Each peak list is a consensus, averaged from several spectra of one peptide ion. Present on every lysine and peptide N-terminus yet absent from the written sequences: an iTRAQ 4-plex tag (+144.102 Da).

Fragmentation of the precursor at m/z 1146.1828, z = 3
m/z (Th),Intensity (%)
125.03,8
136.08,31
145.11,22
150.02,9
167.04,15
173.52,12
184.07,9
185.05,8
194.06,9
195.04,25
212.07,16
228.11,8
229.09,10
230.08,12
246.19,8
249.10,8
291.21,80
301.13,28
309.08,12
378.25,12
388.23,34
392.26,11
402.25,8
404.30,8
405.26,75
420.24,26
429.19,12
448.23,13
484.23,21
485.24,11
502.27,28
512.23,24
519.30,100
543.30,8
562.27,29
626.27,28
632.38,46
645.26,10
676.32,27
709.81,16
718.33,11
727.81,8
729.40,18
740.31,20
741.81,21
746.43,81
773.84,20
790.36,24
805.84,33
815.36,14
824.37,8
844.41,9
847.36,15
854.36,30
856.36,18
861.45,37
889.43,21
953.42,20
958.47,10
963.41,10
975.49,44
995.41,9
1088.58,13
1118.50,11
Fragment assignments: immonium Y 136.08; whole tag 145.11; int(NN) 229.09; int(ND) 230.08; y1 291.21; int(YH) 301.13; y2-NH3 388.23; y2 405.26; int(YHQ) 429.19; b3-CH4SO 448.23; a3 484.23; y3-NH3 502.27; b3 512.23; y3 519.30; b4-CH4SO 562.27; b4 626.27; y4 632.38; b5-CH4SO 676.32; y5-NH3 729.40; b5 740.31; b11++ 741.81; y5 746.43; b6-CH4SO 790.36; b12++ 805.84; b13-H2O++ 847.36; b6 854.36; b13++ 856.36; y6 861.45; b7-CH4SO 889.43; b7 953.42; y7-NH3 958.47; y7 975.49; b15++ 995.41; y8 1088.58; b9-CH4SO 1118.50
Hits:
#1 M(ox)GYNNNVNDYHQTYDNSSALNDNLNNK, probability 0.99
Theoretical neutral mass: 3435.5266 Da | Bond coverage: 17 of 26 | Order not shown by the fragments: M1-Y3, N8-H11, Y14-D15, N16-A19

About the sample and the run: Source organism: Plasmodium falciparum. MS2 fragmentation method: HCD.